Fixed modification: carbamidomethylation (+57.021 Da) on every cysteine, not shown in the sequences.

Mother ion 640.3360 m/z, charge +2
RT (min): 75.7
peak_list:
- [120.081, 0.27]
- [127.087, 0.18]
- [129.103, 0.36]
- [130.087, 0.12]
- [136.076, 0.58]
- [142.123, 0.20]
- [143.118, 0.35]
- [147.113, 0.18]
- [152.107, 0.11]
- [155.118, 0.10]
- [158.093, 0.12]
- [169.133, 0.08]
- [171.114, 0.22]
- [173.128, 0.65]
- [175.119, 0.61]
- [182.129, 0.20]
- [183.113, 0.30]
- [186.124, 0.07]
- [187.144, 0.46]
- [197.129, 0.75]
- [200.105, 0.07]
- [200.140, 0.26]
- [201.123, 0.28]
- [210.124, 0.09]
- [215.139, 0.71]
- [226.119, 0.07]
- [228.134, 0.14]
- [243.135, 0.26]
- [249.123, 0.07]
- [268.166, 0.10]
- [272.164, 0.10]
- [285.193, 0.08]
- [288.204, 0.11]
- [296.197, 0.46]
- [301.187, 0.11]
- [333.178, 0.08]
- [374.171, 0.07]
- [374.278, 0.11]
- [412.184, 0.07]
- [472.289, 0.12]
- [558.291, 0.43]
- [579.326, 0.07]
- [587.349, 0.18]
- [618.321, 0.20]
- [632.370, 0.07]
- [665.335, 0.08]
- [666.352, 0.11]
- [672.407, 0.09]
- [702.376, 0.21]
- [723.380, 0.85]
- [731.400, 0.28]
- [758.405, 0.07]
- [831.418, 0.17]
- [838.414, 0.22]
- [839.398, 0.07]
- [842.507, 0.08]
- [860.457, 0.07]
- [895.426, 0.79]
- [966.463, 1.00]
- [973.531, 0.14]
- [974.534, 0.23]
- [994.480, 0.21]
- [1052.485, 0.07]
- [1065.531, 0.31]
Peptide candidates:
* LTVAGDGSYQLR - near certain, 99%
Elemental formula: C55H90N16O19 | Precursor error: +0.5 ppm | Matched intensity: 60% | Bonds covered: 9 of 11 | Termini: one end was not made by the enzyme
Identified fragments:
- y1+ +R, 175.119
- y2+ +L, 288.204
- y4+ +YQ, 579.326
- y5+ +S, 666.352
- y6+ +G, 723.380
- y7+ +D, 838.414
- y8+ +G, 895.426
- y9+ +A, 966.463
- y10+ +V, 1065.531
- b2+ +LT, 215.139
- y1-NH3+, 158.093
- b2-H2O+, 197.129
- b3-H2O+, 296.197
- a2+, 187.144
- internal VA-CO, 143.118
- internal VA, 171.114
- internal TV-CO, 173.128
- internal TV-H2O, 183.113
- internal TV, 201.123
- internal VAG, 228.134
- imm Y, 136.076

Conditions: Digestion: trypsin. Tandem mass spectra were obtained on Q Exactive HF.